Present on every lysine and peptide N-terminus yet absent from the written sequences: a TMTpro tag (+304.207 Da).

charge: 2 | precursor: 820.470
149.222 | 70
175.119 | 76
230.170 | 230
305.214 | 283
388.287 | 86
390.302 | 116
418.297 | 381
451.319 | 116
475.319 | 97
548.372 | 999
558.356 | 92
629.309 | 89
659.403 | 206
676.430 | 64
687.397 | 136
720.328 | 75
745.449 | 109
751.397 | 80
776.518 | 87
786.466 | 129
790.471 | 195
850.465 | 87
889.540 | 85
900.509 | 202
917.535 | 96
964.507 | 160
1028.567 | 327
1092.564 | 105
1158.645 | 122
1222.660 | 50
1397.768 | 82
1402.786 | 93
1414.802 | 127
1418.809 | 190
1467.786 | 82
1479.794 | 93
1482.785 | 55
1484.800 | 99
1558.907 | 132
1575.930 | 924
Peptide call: LGM(+15.99)EVNQPK (99%)
Modifications: oxidation on M3; Chemical formula: C59[13C]14H124N14[15N]4O21S; Theoretical neutral mass: 1638.9260 Da; Backbone bonds with an ion: 7 of 8; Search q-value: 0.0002; Source protein: Regulator of nonsense transcripts 2 (Upf2, A2AT37); Taxon: Mus musculus
Ion assignments: 548.372 y_2 | 418.297 b_1 | 1028.567 b_7-CH4SO | 305.214 intact tag | 659.403 y_3-NH3 | 900.509 b_6-CH4SO | 790.471 y_4 | 964.507 b_6 | 687.397 b_4-CH4SO | 786.466 b_5-CH4SO | 1158.645 y_8-CH4SO | 390.302 a_1 | 451.319 y_1 | 1092.564 b_7 | 475.319 b_2 | 558.356 b_3-CH4SO | 850.465 b_5 | 889.540 y_5 | 751.397 b_4 | 676.430 y_3

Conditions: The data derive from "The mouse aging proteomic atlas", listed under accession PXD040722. The sample was sourced from Mus musculus. The sample: strain: C57BL/6J; genotype: wild type; mixed in run: ages 6, 15, 24 and 30 months. The digest was prepared with trypsin. Spectra from Orbitrap Fusion Lumos.